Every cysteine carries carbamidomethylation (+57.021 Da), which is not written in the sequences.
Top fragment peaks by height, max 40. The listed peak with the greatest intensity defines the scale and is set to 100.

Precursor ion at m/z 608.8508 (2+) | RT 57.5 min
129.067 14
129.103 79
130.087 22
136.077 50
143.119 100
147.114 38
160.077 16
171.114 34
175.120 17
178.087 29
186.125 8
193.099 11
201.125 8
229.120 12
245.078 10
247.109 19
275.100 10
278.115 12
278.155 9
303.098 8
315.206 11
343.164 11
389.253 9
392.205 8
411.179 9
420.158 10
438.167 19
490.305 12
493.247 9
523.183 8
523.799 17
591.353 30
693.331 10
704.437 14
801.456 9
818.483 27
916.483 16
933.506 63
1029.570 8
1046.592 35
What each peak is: 143.119 -> a2; 129.103 -> y1-H2O; 933.506 -> y8; 147.114 -> y1; 1046.592 -> y9; 171.114 -> b2; 591.353 -> y5; 818.483 -> y7; 130.087 -> y1-NH3; 523.799 -> y9++; 916.483 -> y8-NH3; 704.437 -> y6; 490.305 -> y4; 229.120 -> int. ID; 343.164 -> int. IDN; 389.253 -> y3; 801.456 -> y7-NH3; 201.125 -> int. ID-CO; 1029.570 -> y9-NH3
Plausible peptides:
- GIIDNLTTNKK (almost certain, 99%)
Molecular formula: C52H93N15O18; Precursor mass error: +3.9 ppm; Cleavages seen: 8 of 10; Measured neutral mass: 1215.687 Da; Residues whose order the peaks leave open: G1-I2, N9-K10

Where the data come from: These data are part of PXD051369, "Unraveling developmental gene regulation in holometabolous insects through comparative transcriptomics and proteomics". Species sampled: Bombyx mori. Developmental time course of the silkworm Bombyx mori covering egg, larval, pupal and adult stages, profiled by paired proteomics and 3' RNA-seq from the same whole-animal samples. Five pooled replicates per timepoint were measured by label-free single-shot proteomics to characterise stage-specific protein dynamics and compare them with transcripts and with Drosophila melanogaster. Recorded for this sample: material: whole animal; time: egg, freshly laid (white); stage: egg. The proteins underwent trypsin digestion. Which instrument and fragmentation? Orbitrap Exploris 480 and HCD.